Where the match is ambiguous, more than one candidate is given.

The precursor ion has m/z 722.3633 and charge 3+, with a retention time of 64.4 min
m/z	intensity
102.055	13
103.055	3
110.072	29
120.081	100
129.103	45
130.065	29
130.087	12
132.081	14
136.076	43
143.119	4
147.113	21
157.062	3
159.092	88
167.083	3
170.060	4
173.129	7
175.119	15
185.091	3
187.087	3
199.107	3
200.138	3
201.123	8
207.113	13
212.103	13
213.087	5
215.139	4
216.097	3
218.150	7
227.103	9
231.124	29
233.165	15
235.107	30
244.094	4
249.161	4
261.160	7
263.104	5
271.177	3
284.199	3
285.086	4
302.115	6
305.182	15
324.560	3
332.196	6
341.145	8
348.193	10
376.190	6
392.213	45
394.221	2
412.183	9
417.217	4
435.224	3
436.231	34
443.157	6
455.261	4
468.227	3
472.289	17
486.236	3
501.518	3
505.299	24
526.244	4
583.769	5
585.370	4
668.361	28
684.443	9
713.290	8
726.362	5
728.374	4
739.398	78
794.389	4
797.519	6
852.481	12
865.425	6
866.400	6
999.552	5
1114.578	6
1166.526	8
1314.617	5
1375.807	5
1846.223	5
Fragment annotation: 147.113 y1+ +K; 218.150 y2+ +A; 305.182 y3+ +S; 392.213 y4+ +S; 505.299 y5+ +I; 668.361 y6+ +Y; 739.398 y7+ +A; 852.481 y8+ +I; 999.552 y9+ +F; 1114.578 y10+ +D; 159.092 b3++ +TSK; 794.389 b7+; 865.425 b8+ +A; 1166.526 b10+ +WD; 583.769 b10++; 129.103 y1-H2O+; 130.087 y1-NH3+; 200.138 y2-H2O+; 201.123 y2-NH3+; 436.231 b4-H2O+; 207.113 internal AY-CO; 212.103 internal PN; 216.097 internal NE-CO; 233.165 internal FI-CO; 235.107 internal AY; 244.094 internal NE; 261.160 internal FI; 263.104 internal DF; 302.115 internal WD; 332.196 internal FIA; 341.145 internal PNE; 348.193 internal IAY; 376.190 internal DFI; 412.183 internal PNEA; 435.224 internal AYIS; 713.290 internal PNEAWD; 102.055 Imm-E; 110.072 Imm-H; 120.081 Imm-F; 136.076 Imm-Y
Possible sequences:
- TSKHPNEAWDFIAYISSAK: confident
Modifications: none | Molecular formula: C99H145N25O30 | Error: +4.2 ppm | Share of listed intensity explained: 76% | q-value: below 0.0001 | Protein: Sugar ABC transporter substrate-binding protein (FUT82_05780, A0AAE6M7A2) | Residues: 318-336 | Precursor neutral mass: 2164.068 Da

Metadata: Recorded for this sample: material: cell pellet. The peptides come from proteins digested with trypsin. MS used: Q Exactive.